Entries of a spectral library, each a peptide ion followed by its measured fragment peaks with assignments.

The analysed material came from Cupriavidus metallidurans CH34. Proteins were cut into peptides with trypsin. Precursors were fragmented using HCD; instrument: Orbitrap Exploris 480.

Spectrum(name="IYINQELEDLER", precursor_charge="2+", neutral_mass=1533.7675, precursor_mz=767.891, msms=[
    (159.077, 14),
    (159.092, 11),
    (166.054, 12),
    (169.098, 13),
    (169.134, 14),
    (171.114, 9),
    (173.056, 12),
    (175.119, 62, "y1"),
    (183.112, 13),
    (183.151, 13),
    (187.143, 20),
    (193.098, 12),
    (201.124, 25),
    (213.086, 11),
    (215.139, 17),
    (216.099, 18),
    (228.136, 11),
    (229.117, 13),
    (235.120, 14),
    (240.133, 10),
    (244.092, 21),
    (249.159, 100, "a2"),
    (253.131, 14),
    (262.913, 8),
    (276.102, 61),
    (277.155, 64, "b2"),
    (280.167, 16),
    (315.166, 10),
    (383.187, 9),
    (417.246, 27, "y3"),
    (448.256, 16),
    (473.200, 9),
    (527.296, 12),
    (532.268, 15, "y4"),
    (545.306, 63),
    (546.316, 11),
    (661.315, 24, "y5"),
    (692.697, 9),
    (755.448, 18),
    (774.405, 22, "y6"),
    (858.457, 10),
    (903.444, 32, "y7"),
    (972.573, 15),
    (973.553, 12),
    (1014.486, 11, "y8-NH3"),
    (1018.546, 12),
    (1031.491, 29, "y8"),
    (1064.510, 12),
    (1067.579, 12),
    (1129.519, 11),
    (1131.614, 12),
    (1145.546, 24, "y9"),
    (1146.524, 93),
    (1259.619, 36)
])
Confidence: 0.99